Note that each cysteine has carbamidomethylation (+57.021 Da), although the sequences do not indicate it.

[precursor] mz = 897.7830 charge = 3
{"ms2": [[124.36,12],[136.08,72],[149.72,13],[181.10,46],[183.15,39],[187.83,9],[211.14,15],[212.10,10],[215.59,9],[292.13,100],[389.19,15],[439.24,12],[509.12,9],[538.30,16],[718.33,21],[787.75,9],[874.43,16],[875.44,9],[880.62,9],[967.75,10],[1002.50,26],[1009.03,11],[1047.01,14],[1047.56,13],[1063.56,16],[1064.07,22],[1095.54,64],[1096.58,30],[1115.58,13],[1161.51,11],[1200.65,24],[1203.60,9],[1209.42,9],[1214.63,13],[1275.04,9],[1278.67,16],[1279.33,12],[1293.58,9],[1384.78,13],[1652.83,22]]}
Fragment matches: 1047.01 is y20(2+); 1095.54 is y21(2+); 292.13 is b2; 389.19 is b3; 1096.58 is b11; 183.15 is internal PI-28; 211.14 is internal PI; 212.10 is internal PGG; 136.08 is immonium Y
Candidates, best first:
1) YQPIPGGLNVGMSVYIQGVASEHM(ox)K - probable
2) YQPIPGGLNVGM(ox)SVYIQGVASEHMK - unlikely
The doubt is over which residue is modified.
Mods: oxidation on M24
Elemental formula: C119H187N31O36S2
Calculated mass: 2690.3196 Da
Error: +2.8 ppm
Backbone bonds with an ion: 5 of 24
Source protein: Galectin-4 (LGALS4, P56470)
Position in protein: 20-44
Taxon: Homo sapiens

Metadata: The sample is from Homo sapiens. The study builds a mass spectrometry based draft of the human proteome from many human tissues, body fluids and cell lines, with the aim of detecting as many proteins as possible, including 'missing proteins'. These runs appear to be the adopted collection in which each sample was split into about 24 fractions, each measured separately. Fragmentation: HCD.